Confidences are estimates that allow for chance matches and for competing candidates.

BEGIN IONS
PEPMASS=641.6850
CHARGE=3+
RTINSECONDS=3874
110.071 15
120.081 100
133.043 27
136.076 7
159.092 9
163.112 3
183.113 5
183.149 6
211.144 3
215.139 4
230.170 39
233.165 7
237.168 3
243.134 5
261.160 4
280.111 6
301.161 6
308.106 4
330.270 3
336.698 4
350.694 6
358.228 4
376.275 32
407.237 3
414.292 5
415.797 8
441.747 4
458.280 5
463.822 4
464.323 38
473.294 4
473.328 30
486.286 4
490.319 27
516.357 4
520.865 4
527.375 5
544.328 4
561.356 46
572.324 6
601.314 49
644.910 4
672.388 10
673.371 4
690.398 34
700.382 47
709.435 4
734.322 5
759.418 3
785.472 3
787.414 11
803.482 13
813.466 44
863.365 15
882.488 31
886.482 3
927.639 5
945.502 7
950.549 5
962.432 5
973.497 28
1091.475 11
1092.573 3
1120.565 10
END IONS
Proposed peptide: [TMT6plex]-QQDVLC[Carbamidomethyl]FLEANK[TMT6plex] [99%]
Calculated monoisotopic mass: 1922.0337 Da
Error: -0.3 ppm
Bonds covered: 11 of 11
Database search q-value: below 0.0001
Protein's organism: Mus musculus
Residues the ladder does not order: none
Peaks accounted for: 120.081 -> imm(F); 601.314 -> b3; 700.382 -> b4; 561.356 -> y3; 813.466 -> b5; 230.170 -> cleaved tag; 690.398 -> y4; 376.275 -> y1; 973.497 -> b6; 490.319 -> y2; 133.043 -> imm(C(cam)); 803.482 -> y5; 1120.565 -> b7; 672.388 -> y4-H2O; 945.502 -> a6; 233.165 -> int. FL-CO; 280.111 -> int. C[Carbamidomethyl]F-CO; 950.549 -> y6; 243.134 -> int. LE; 336.698 -> y4-H2O++; 358.228 -> b1; 308.106 -> int. C[Carbamidomethyl]F; 486.286 -> b2; 473.294 -> y2-NH3; 215.139 -> int. LE-CO; 544.328 -> y3-NH3; 673.371 -> y4-NH3; 261.160 -> int. FL; 1092.573 -> y7-H2O; 785.472 -> y5-H2O

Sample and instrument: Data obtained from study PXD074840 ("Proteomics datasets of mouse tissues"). The specimen is from Mus musculus. The sample: strain: C57BL/6N; sex: male and female mixed in TMT set. The proteins had been digested by trypsin. Acquisition details: instrument Orbitrap Exploris 240, fragmentation HCD.